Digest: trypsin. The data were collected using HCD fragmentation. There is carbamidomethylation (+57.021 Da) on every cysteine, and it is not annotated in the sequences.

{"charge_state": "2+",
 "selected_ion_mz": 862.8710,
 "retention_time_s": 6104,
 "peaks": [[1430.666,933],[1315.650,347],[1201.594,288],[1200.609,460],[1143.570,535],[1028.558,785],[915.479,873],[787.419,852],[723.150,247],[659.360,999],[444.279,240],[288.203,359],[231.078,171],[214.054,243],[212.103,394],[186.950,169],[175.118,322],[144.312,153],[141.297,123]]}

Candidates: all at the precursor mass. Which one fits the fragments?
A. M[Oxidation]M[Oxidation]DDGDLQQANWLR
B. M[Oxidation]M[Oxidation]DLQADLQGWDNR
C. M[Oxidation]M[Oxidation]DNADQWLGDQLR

The answer is A, M[Oxidation]M[Oxidation]DDGDLQQANWLR. Number of matched b and y ions: 10 for A, 3 for B and 5 for C.

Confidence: confident
Annotation: 175.12 [y1] | 231.08 [b2-CH4SO] | 288.20 [y2] | 659.36 [y5] | 787.42 [y6] | 915.48 [y7] | 1028.56 [y8] | 1143.57 [y9] | 1200.61 [y10] | 1315.65 [y11] | 1430.67 [y12]